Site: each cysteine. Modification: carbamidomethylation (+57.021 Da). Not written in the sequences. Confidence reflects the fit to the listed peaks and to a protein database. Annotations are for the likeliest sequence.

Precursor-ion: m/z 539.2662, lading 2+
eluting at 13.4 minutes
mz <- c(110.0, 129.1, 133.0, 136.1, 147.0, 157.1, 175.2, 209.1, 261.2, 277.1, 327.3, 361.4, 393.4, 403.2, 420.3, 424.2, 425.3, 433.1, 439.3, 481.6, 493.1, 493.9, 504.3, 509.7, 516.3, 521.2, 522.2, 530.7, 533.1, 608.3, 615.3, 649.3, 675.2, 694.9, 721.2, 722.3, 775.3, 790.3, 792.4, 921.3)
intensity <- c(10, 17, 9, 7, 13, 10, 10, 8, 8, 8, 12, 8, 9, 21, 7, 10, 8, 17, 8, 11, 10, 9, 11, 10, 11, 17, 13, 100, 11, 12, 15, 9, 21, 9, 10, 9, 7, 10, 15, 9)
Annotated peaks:
* 175.2 = y1
* 675.2 = y5
* 790.3 = y6
* 921.3 = y7
* 403.2 = b3
* 516.3 = b4
* 615.3 = b5
* 775.3 = b6
* 157.1 = y1-H2O
* 129.1 = a1
* 530.7 = parent-H2O++
Proposed peptide: RMDLVCQR
Certainty: 0.99
Mods: only the fixed ones | Molecular formula: C42H76N16O13S2 | Theoretical neutral mass: 1076.5219 Da | Mass error: -3.8 ppm | Explained intensity: 43% | Cleavages seen: 7 of 7 | Protein: F-box only protein 28 (FBXO28, Q9NVF7) | Position in protein: 93-100 | Protein's organism: Homo sapiens | Measured neutral mass: 1076.518 Da | Order not fixed by the main ion series: none

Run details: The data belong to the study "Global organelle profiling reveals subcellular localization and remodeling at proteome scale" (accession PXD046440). Species in the dataset: Homo sapiens and Human coronavirus OC43. Experimental condition: strain: HEK293; material: cells. The protein sample was treated with trypsin for digestion. Acquisition details: instrument Orbitrap Fusion Lumos, fragmentation HCD. The fragment scans are low resolution (about ±0.5 m/z).